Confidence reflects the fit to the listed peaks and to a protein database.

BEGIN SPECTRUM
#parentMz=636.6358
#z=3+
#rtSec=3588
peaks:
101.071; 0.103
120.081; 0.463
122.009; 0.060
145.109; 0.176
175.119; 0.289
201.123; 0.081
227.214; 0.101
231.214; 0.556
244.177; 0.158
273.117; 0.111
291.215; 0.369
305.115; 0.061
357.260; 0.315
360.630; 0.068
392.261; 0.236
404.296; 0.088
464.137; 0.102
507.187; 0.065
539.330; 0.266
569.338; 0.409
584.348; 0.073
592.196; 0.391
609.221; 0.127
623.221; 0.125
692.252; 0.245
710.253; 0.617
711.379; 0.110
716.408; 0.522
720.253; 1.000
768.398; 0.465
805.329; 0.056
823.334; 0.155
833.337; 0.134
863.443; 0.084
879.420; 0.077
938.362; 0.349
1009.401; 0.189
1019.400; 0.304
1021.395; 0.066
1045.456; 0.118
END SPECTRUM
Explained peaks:
291.215 → y1 +K[+144.1021]
392.261 → y2 +T
539.330 → y3 +F
711.379 → y5 +GD
768.398 → y6 +G
1045.456 → y8 +C[+45.9877]Q
244.177 → b1 +[+144.1021]-V
357.260 → b2 +I
569.338 → b4 +PD
716.408 → b5 +F
863.443 → b6 +M[+15.9949]
507.187 → internal PDFM[+15.9949]
101.071 → immonium Q
120.081 → immonium F
145.109 → intact tag
First choice: [+144.1021]-VIPDFM[+15.9949]C[+45.9877]QGGDFTK[+144.1021] [high]
Molecular formula: C78[13C]6H130N18[15N]2O24S3
Mass error: -0.8 ppm
Intensity explained: 42%
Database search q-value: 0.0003
Measured neutral mass: 1906.886 Da

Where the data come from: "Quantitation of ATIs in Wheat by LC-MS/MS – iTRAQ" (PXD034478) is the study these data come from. Organisms in this study: Triticum aestivum and Triticum turgidum subsp. durum. Flour extracted with 50% 1-propanol/Tris/DTT (total extractable protein), acetone precipitation, trypsin digestion, iTRAQ 4-plex labelling, high-pH RP fractionation into 12 fractions, nanoLC on PepMap C18 with Q Exactive HF DDA. Conditions of this sample: material: wholemeal flour (grain); extract: total extractable protein (50% 1-propanol, Tris-HCl, DTT), tryptic peptides; itraq mix: control cultivar (114, 116) and ATI-silenced line (115, 117). Protease: trypsin. Run on Q Exactive HF.